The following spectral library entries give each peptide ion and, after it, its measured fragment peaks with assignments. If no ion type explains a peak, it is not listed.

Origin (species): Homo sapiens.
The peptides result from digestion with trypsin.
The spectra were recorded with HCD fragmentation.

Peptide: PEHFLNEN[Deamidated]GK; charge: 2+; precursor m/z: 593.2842
101.108 2 immonium K
102.056 14 immonium E
110.072 58 immonium H
120.081 35 immonium F
129.103 100 y(1)-H2O
130.087 28 y(1)-NH3
147.113 50 y(1)
186.124 8 y(2)-H2O
187.108 14 y(2)-NH3
199.109 17 a(2)
204.135 54 y(2)
217.083 3 int(EN[Deamidated]-CO)
227.102 12 b(2)
244.094 2 int(NE)
245.078 3 int(EN[Deamidated])
249.099 8 int(EH-H2O)
267.109 4 int(EH)
285.134 10 int(HF)
319.162 18 y(3)
364.161 14 b(3)
448.204 3 y(4)
471.227 4 y(8)-H2O++
480.235 35 y(8)++
511.229 4 b(4)
535.745 3 y(9)-H2O++
544.750 8 y(9)++
562.246 8 y(5)
584.275 11 prec-H2O++
624.309 4 b(5)
675.334 12 y(6)
738.354 3 b(6)
822.400 25 y(7)
959.450 12 y(8)
982.418 9 b(8)
Match confidence: 0.99